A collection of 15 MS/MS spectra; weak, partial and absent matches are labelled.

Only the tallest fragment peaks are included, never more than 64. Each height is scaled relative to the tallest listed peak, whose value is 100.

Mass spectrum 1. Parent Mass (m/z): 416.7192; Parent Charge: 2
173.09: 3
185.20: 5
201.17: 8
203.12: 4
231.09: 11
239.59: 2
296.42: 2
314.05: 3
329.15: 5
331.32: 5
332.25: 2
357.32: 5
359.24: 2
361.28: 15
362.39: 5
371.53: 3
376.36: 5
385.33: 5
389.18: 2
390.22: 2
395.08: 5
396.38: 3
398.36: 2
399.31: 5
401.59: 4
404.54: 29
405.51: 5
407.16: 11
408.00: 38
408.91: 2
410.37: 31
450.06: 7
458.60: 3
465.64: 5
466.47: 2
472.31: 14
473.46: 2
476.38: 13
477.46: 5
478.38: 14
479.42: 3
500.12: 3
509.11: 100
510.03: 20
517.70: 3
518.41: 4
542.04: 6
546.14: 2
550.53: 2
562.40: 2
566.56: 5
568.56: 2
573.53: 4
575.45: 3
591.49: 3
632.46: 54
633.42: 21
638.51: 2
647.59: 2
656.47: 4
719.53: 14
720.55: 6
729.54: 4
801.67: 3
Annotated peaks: y2 361.28; y3 476.38; y4 575.45; y5 632.46; y6 719.53; b2 201.17; b4 357.32; b5 472.31; p-H2O^2 408.00; b5 isotope 473.46; y3 isotope 477.46; y5 isotope 633.42; y6 isotope 720.55
Assignment: LSGVDWR
P(correct): 98%

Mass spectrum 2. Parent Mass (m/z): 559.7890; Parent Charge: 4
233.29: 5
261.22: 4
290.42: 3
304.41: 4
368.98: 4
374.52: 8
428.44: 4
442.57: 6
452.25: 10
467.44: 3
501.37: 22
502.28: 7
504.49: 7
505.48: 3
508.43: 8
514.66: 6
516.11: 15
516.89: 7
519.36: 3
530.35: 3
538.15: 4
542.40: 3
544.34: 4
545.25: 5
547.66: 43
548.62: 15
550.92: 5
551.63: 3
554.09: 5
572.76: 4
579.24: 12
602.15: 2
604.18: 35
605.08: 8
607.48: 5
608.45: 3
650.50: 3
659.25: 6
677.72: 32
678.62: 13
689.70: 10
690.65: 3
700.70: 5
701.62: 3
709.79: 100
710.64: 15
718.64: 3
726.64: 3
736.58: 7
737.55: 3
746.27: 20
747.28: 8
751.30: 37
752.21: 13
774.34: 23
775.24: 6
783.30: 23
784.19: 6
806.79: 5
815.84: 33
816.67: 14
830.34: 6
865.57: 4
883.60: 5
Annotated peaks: y10^2 547.66; y11^2 604.18; y12^2 677.72; y12^3 452.25; y13^2 751.30; y13^3 501.37; y14^2 815.84; b8^2 516.11; a5 579.24
Assignment: EHQIVEFFLGSALKDEVM(ox)K
P(correct): 90%

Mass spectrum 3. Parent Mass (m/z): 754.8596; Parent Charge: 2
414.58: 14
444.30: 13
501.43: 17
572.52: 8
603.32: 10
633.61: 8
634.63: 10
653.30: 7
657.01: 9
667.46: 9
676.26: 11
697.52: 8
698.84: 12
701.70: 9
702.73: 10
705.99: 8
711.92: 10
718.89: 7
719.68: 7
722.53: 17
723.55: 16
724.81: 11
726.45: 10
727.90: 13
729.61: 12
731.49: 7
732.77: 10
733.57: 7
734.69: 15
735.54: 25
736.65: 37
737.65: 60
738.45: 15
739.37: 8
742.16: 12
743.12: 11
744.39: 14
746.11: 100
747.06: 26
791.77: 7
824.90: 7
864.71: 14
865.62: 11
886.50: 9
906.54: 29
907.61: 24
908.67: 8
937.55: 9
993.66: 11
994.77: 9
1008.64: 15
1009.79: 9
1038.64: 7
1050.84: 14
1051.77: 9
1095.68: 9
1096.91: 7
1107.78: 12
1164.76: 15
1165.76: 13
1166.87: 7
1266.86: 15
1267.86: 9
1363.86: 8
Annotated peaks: y4 414.58; y5 501.43; y6 572.52; y7 735.54; y8 864.71; y9 993.66; y10 1050.84; y12 1266.86; b8 937.55; b9 1008.64; b10 1095.68; p-H2O^2 746.11; b9 isotope 1009.79; y10 isotope 1051.77; y12 isotope 1267.86
Assignment: LEESGEEYASPAVK
P(correct): 99%

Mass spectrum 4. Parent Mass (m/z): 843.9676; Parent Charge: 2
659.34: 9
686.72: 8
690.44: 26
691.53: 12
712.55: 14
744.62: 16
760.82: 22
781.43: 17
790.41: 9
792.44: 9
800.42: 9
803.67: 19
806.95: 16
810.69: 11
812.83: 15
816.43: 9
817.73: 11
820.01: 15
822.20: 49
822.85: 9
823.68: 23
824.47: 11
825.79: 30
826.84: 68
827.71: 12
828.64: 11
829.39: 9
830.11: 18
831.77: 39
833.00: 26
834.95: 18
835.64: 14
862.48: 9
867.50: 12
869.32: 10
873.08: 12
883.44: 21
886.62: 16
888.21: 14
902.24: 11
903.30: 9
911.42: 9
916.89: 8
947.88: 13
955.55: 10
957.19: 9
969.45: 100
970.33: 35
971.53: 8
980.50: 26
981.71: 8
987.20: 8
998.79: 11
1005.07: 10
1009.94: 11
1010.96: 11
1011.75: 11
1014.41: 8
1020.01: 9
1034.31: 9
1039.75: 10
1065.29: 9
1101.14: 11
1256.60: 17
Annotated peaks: y8 744.62; y9 831.77
Assignment: DLGETAGLVSSLLAVGGK
P(correct): 60%
Alternative assignments: anything else (prob. 40%)

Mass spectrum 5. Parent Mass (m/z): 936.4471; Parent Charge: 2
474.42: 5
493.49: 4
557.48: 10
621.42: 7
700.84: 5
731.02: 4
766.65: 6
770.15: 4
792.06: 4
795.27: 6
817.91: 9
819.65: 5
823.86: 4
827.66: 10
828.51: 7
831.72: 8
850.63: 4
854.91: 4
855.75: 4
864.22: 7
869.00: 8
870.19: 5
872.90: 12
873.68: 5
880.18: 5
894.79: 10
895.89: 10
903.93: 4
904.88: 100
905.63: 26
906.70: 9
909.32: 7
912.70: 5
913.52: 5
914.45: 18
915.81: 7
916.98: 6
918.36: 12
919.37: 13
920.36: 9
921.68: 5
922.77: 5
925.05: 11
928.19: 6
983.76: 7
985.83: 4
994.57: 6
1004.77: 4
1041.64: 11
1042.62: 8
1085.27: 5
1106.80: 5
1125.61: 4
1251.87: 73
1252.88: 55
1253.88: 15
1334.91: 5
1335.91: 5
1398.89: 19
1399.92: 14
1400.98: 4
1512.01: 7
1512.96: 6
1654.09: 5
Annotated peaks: y6 766.65; y7 894.79; y8 1041.64; y10 1251.87; y11 1398.89; y12 1512.01; y14 1654.09; y14^2 827.66; b5 474.42; b6 621.42; b8 831.72; b10 1106.80; y8 isotope 1042.62; y10 isotope 1252.88; y12 isotope 1512.96
Assignment: AM(ox)AALM(ox)PIFQFYGHDK
P(correct): 99%

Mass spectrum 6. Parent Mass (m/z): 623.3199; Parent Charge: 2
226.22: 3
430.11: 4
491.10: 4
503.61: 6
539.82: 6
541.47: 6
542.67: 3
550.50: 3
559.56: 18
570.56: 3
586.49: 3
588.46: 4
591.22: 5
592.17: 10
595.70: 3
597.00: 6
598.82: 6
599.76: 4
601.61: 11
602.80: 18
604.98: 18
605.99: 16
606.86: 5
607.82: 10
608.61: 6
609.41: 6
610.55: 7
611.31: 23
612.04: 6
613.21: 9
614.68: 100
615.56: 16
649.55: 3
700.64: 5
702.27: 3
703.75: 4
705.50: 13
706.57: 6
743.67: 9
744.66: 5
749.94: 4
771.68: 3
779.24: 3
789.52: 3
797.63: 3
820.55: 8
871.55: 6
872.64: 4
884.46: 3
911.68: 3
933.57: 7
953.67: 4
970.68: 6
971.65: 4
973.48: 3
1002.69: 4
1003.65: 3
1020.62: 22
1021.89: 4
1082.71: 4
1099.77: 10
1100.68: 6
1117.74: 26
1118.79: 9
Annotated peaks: y6 705.50; y7 820.55; y8 933.57; y9 1020.62; y10 1117.74; y10^2 559.56; b5 541.47; b7 743.67; b8 871.55; b9 970.68; b10 1099.77; y9-H2O 1002.69; b6-H2O 610.55; b9-NH3 953.67; b10-NH3 1082.71; p-H2O^2 614.68; y6 isotope 706.57; b7 isotope 744.66; b9 isotope 971.65; y10 isotope 1118.79
Assignment: KPSLDSDQVEK
P(correct): 99%

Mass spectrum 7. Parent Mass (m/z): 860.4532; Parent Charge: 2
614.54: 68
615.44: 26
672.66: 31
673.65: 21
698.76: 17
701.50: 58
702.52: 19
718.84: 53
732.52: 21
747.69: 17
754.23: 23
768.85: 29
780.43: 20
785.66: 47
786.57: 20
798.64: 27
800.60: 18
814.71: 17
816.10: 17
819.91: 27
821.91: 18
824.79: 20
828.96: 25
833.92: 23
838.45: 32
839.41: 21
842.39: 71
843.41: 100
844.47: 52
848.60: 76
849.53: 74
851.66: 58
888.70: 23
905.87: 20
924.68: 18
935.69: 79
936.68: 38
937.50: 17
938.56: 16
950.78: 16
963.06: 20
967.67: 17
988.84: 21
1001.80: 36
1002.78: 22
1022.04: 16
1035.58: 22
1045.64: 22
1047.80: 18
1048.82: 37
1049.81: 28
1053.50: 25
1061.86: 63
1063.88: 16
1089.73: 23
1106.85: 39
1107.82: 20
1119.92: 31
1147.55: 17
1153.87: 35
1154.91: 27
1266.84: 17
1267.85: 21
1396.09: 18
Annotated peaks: y6 614.54; y7 701.50; y8 848.60; y9 935.69; y10 1048.82; y11 1119.92; y12 1266.84; y13 1396.09; y13^2 698.76; b6 672.66; b7 785.66; b10 1106.85; b10-NH3 1089.73; p-H2O^2 851.66; y6 isotope 615.44; y7 isotope 702.52; b7 isotope 786.57; y9 isotope 936.68; y10 isotope 1049.81; b10 isotope 1107.82
Assignment: NPIEFALSFSPAADIK
P(correct): 99%

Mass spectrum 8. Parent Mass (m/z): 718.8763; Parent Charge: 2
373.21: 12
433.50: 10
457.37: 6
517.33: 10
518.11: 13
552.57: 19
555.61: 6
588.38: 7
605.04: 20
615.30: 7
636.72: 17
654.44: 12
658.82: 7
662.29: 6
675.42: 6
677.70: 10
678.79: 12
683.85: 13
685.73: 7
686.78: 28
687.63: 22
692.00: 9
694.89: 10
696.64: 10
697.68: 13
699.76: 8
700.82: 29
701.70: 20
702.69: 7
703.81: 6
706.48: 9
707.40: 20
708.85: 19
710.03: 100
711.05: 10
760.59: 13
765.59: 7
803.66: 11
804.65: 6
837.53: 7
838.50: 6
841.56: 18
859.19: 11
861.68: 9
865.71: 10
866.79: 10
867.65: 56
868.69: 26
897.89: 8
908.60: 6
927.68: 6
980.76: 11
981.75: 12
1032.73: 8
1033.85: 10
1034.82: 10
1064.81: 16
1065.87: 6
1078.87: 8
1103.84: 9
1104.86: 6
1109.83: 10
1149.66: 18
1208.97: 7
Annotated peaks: y3 373.21; y7 867.65; y8 980.76; y9 1109.83; y9^2 555.61; y10 1208.97; y10^2 605.04; b4 457.37; b8 927.68; b9 1064.81; b5-H2O 552.57; p-H2O^2 710.03; y7 isotope 868.69; b9 isotope 1065.87
Assignment: EVVELPM(ox)LHPEK
P(correct): 99%

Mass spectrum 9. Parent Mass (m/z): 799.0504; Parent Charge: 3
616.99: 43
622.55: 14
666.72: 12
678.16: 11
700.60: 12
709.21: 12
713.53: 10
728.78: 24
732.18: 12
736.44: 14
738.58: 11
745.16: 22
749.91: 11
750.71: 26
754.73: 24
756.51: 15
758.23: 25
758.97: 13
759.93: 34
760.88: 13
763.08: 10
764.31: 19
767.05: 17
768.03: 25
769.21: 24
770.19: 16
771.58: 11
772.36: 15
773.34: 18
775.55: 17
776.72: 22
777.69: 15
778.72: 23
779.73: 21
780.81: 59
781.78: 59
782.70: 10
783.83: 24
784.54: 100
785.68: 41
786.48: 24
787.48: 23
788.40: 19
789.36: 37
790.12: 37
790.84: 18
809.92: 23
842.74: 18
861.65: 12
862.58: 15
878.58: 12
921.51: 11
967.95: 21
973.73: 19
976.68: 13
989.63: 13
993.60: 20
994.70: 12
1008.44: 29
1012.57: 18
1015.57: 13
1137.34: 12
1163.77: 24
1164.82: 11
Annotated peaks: y6 622.55; y10 993.60; y13^2 616.99; y16^2 758.23; b9 713.53; b10 784.54; b14 1163.77; b16^2 666.72; b23^2 989.63; b10 isotope 785.68; y10 isotope 994.70; b14 isotope 1164.82
Assignment: AAQGGGEAAAPPANPAANEGAGFEAAK
P(correct): 90%

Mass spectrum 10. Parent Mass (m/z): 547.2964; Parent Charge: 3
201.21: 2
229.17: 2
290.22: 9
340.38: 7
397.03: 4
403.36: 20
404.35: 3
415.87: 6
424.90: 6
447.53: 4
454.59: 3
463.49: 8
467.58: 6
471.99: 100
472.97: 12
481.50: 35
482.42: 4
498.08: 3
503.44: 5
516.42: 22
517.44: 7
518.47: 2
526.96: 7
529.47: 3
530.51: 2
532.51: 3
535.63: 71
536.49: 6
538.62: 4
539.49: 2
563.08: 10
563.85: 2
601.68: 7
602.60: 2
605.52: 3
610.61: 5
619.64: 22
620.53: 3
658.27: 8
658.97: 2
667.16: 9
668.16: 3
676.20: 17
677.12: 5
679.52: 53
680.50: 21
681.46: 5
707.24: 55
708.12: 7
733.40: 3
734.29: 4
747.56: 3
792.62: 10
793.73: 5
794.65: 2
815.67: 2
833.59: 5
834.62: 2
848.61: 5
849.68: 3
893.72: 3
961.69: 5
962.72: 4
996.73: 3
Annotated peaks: y2 290.22; y3 403.36; y4 516.42; y5 679.52; y6 792.62; y7 893.72; y7^2 447.53; b8 848.61; b8^2 424.90; b9 961.69; b9^2 481.50; b10^2 563.08; b11^2 619.64; b12^2 676.20; b12-H2O^2 667.16; y3 isotope 404.35; y4 isotope 517.44; y5 isotope 680.50; y6 isotope 793.73; b8 isotope 849.68; b9 isotope 962.72
Assignment: FKDPASTTLYILDR
P(correct): 99%

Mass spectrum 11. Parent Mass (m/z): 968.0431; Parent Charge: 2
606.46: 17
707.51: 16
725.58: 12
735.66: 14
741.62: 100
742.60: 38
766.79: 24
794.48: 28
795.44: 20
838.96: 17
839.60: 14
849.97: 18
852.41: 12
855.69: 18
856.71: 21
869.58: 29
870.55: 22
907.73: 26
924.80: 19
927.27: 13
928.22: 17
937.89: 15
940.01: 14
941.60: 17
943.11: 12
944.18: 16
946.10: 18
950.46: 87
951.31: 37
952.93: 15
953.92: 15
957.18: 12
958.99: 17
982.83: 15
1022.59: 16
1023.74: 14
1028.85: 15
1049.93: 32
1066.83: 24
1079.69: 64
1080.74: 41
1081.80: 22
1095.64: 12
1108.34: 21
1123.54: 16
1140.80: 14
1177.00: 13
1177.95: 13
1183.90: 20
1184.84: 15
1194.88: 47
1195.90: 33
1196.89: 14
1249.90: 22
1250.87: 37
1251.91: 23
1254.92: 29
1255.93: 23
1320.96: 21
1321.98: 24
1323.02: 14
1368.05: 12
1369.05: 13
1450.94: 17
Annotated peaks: y7 741.62; y8 869.58; y9 982.83; y11 1183.90; y12 1254.92; y13 1368.05; b8 839.60; b10 1066.83; b11 1194.88; b7-NH3 735.66; y7 isotope 742.60; y11 isotope 1184.84; b11 isotope 1195.90; y12 isotope 1255.93
Assignment: QIVNLIASNIQPLQNGGR
P(correct): 90%

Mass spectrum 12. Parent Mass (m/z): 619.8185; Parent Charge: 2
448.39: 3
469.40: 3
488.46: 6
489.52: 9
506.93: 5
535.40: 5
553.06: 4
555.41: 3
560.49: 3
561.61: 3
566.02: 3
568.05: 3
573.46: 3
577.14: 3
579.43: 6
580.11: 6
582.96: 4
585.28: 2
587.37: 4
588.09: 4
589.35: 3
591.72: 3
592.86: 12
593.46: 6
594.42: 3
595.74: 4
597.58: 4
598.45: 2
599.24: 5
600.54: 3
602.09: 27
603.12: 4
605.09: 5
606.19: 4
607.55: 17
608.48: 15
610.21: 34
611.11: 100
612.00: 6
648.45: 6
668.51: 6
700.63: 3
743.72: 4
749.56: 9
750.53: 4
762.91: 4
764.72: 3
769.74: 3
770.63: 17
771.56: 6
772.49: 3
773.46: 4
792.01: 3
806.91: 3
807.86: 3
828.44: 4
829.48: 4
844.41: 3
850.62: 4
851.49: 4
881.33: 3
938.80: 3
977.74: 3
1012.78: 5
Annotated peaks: y4 448.39; y5 535.40; y6 648.45; y7 749.56; y8 850.62; b8-H2O 773.46; p-H2O^2 611.11; y7 isotope 750.53
Assignment: ETASTTLSGMLK
P(correct): 98%

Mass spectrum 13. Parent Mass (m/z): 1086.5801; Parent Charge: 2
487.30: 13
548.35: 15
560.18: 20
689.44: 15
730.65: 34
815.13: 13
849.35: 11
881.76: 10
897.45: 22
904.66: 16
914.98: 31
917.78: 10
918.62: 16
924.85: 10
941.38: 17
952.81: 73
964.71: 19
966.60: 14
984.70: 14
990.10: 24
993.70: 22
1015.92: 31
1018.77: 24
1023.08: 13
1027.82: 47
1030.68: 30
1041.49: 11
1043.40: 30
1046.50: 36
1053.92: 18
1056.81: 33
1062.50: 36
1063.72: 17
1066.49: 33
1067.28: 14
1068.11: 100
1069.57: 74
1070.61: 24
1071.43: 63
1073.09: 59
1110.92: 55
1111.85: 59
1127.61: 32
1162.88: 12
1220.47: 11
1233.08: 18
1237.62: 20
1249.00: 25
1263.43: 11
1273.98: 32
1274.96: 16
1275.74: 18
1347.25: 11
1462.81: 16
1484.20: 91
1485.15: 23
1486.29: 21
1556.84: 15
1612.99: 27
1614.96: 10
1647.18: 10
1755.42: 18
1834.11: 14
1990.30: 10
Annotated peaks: y6 730.65; y10 1110.92; y11 1273.98; y13 1484.20; y14 1612.99; b5 560.18; b6 689.44; b9 1062.50; y4-NH3 487.30; b8-H2O 881.76; y11 isotope 1274.96; y13 isotope 1485.15
Assignment: (ac)-AAM(ox)VEEPLYPIAVLIDELK
P(correct): 90%

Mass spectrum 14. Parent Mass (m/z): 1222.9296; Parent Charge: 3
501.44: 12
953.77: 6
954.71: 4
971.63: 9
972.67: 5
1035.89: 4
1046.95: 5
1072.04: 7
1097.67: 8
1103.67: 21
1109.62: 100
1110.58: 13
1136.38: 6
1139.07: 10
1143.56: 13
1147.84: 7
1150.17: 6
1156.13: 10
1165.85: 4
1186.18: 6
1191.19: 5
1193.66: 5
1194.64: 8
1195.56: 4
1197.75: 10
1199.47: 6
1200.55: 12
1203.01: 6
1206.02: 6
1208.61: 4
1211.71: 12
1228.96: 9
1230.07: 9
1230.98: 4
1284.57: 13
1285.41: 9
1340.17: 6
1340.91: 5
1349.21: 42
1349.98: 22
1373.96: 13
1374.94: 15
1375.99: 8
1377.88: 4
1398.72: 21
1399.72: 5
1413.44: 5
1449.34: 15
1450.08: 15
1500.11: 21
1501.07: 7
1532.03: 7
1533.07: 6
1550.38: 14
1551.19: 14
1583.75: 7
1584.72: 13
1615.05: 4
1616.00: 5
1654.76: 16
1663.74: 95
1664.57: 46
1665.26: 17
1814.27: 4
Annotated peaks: y5 501.44; y20^2 1035.89; y25^2 1284.57; y35^3 1199.47; b31^2 1583.75; b23-NH3^2 or b23-H2O^2 1139.07
Assignment: ALGTPETTTVEEPAEAEKPALGTPETTTVEDPAEGK
P(correct): 90%

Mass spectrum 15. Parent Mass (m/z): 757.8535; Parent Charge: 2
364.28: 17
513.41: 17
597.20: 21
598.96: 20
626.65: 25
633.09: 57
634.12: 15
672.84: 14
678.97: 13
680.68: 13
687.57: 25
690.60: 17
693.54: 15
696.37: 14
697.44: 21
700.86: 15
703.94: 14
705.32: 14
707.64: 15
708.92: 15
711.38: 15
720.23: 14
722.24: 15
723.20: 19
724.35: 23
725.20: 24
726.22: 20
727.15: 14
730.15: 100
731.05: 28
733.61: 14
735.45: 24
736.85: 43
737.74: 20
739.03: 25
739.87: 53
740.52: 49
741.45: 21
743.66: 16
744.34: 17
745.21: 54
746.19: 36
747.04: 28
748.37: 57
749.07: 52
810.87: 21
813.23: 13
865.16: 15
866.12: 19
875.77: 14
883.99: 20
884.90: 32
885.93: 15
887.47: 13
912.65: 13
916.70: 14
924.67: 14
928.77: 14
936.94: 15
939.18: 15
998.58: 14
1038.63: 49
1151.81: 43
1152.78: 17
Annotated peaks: y6 693.54; y9 1038.63; y10 1151.81; y11^2 633.09; b3 364.28; p-H2O^2 748.37; y10 isotope 1152.78
Assignment: SYLLDDDGFDNIK
P(correct): 90%

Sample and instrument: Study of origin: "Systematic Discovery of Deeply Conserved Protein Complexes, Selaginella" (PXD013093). Species sampled: Selaginella moellendorffii. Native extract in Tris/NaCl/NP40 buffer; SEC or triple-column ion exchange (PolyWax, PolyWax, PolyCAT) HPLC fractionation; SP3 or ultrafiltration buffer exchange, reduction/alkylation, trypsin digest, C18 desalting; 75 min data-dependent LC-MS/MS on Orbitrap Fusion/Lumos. Protease for the digest: trypsin. What were the spectra measured on? Orbitrap Fusion Lumos. Fragment m/z values are accurate only to about 0.5.